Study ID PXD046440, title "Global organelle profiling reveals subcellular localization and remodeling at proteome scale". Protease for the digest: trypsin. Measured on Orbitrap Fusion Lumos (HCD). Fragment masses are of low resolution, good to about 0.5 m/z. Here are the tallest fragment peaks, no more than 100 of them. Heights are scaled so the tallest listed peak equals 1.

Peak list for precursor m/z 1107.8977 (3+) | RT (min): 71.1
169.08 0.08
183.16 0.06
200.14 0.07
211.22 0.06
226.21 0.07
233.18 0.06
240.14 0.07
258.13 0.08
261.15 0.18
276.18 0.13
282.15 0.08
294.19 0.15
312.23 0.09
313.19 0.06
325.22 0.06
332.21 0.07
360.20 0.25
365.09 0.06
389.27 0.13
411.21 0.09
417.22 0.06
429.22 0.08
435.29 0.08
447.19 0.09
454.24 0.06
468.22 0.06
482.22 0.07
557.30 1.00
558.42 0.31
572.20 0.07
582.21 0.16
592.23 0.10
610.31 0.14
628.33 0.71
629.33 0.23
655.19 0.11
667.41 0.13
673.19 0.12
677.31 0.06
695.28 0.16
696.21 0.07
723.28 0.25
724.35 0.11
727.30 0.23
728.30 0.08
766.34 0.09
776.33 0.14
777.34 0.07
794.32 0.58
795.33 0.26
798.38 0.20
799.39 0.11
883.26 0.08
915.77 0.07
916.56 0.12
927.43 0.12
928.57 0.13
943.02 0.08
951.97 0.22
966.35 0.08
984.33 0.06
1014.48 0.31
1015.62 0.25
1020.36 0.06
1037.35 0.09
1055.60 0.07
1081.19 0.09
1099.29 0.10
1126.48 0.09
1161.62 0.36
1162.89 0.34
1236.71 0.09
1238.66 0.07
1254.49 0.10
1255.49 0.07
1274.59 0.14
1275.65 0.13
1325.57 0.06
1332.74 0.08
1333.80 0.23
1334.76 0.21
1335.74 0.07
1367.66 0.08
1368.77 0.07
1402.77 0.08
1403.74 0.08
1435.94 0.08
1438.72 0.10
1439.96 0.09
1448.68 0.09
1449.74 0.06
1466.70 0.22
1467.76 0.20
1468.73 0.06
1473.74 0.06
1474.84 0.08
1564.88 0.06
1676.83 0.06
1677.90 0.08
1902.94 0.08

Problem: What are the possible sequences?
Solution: PYVSYLAPESEETPLTAAQLFSEAVAPAIEK (0.99)

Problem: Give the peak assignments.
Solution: a2 233.18; y2-H2O 258.13; b2 261.15; y2 276.18; a3 332.21; b3 360.20; y3 389.27; b4-H2O 429.22; b4 447.19; y5 557.30; y5 iso1 558.42; a5 582.21; b5-H2O 592.23; b5 610.31; y6 628.33; y6 iso1 629.33; a6 695.28; b6 723.28; b6 iso1 724.35; y7 727.30; y7 iso1 728.30; a7 766.34; b7-H2O 776.33; b7-H2O iso1 777.34; b7 794.32; b7 iso1 795.33; y8 798.38; y8 iso1 799.39; y9 927.43; y18(2+) 928.57; y10 1014.48; y10 iso1 1015.62; b9 1020.36; b20(2+) 1081.19; y11 1161.62; b11 1236.71; y12 1274.59; y12 iso1 1275.65; y13 1402.77; y13 iso1 1403.74; y27(2+) or a13 1438.72; b13-H2O 1448.68; b13-H2O iso1 1449.74; b13 1466.70; b13 iso1 1467.76; y14 1473.74; b15 1676.83

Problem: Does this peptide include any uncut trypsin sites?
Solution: Zero.